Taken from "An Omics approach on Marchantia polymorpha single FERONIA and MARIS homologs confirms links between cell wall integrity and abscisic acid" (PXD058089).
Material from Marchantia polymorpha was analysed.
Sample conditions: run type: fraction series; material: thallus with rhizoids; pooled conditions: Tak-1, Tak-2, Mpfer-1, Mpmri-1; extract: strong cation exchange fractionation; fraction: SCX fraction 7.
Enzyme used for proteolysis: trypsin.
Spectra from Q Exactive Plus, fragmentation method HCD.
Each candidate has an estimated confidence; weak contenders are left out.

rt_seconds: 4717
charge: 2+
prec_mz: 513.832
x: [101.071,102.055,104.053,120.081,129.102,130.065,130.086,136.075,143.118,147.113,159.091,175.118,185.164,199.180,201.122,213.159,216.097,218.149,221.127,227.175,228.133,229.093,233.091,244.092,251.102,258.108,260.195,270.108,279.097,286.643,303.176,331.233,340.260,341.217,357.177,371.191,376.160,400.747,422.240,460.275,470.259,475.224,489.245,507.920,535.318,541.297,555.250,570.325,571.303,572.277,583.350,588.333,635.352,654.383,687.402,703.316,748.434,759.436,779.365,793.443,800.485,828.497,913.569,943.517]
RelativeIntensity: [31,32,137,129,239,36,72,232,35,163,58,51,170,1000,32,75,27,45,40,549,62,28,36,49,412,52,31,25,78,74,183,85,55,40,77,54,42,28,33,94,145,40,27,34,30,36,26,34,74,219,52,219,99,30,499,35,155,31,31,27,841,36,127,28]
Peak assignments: 147.113 is y1 +K, 218.149 is y2 +A, 331.233 is y3 +L, 460.275 is y4 +E, 588.333 is y5 +Q, 687.402 is y6 +V, 800.485 is y7 +I, 400.747 is y7^2, 913.569 is y8 +L, 227.175 is b2 +LL, 340.260 is b3 +I, 129.102 is y1-H2O, 130.086 is y1-NH3, 201.122 is y2-NH3, 570.325 is y5-H2O, 571.303 is y5-NH3, 199.180 is a2, 185.164 is int IV-CO, 213.159 is int IV, 228.133 is int VQ, 258.108 is int QE, 341.217 is int IVQ, 357.177 is int VQE, 371.191 is int QEL, 470.259 is int IVQE, 101.071 is immonium Q, 102.055 is immonium E
Sequence: LLIVQELAK
Estimated probability: 0.99
Formula: C48H87N11O13; Calculated mass: 1025.6485 Da; Matched intensity: 65%; Bond coverage: 8 of 8; Source protein: RimM N-terminal domain-containing protein (AXG93_154s1740, A0A176VIJ4); Location: 461-469; Species: Marchantia polymorpha